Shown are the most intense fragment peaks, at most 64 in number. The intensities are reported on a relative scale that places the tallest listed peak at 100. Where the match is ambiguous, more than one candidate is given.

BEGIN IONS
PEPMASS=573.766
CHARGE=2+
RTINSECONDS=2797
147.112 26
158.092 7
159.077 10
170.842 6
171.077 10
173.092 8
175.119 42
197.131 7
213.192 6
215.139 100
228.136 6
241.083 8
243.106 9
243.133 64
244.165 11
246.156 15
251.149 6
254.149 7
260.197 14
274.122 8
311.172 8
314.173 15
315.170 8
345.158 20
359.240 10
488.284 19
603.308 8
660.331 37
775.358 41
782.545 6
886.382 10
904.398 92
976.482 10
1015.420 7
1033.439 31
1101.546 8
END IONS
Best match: LEEDGDELAR
How sure: 0.99
Intensity explained: 71%; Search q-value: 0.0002; Measured neutral mass: 1145.517 Da
Interpreted peaks:
ion	m/z
a2	215.14
y8	904.40
b2	243.13
y1	175.12
y7	775.36
y6	660.33
y9	1033.44
y4	488.28
internal ELA	314.17
y2	246.16
y8-H2O	886.38
y3	359.24
y5	603.31
y9-H2O	1015.42
y1-NH3	158.09

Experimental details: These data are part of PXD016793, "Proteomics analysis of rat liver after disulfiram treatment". Sample: Rattus norvegicus. Experimental condition: strain: Sprague-Dawley; material: liver; treatment: none (standard diet alone); dose: 0 mg/kg body weight; medium: standard diet; time: 12 weeks. Protease for the digest: trypsin. Fragmentation was carried out by HCD, with Q Exactive as the instrument.